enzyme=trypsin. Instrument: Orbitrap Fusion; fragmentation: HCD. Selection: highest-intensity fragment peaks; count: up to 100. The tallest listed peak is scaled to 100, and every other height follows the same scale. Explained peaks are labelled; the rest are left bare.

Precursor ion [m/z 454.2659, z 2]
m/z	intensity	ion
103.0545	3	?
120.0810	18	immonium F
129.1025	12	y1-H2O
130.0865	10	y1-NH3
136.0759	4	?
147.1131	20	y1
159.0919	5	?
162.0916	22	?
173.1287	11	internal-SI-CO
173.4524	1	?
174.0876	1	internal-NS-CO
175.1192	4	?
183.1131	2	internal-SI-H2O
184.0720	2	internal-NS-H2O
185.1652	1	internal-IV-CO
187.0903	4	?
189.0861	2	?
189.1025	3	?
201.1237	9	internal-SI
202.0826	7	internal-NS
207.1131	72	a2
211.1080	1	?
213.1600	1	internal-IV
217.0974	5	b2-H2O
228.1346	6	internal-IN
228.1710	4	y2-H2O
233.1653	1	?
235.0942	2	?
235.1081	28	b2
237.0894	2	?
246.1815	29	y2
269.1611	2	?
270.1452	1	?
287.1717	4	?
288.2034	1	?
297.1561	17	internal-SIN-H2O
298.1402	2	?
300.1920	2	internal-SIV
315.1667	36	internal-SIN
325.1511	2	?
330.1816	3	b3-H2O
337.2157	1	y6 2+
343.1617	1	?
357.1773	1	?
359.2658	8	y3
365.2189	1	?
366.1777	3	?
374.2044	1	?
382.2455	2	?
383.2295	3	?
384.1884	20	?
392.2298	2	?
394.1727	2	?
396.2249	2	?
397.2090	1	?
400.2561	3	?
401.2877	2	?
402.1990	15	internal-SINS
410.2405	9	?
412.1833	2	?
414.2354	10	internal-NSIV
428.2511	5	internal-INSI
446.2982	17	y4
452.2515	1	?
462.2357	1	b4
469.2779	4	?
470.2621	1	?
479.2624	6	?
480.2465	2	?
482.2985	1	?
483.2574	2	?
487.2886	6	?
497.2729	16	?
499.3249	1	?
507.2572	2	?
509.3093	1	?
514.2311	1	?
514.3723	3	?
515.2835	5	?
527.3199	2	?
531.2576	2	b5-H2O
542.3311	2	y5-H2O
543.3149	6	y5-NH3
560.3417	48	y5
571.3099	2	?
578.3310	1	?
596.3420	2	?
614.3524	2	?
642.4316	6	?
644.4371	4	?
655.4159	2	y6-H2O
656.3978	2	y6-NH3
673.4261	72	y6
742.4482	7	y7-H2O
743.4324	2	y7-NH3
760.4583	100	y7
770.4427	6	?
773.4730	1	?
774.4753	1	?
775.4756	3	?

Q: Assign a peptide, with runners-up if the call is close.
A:
- FSINSIVK, probability 99%

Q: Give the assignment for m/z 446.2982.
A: At m/z 446.2982: y4, corresponding to the last 4 residues (SIVK), charge 1+.

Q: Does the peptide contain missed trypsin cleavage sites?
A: The peptide contains none.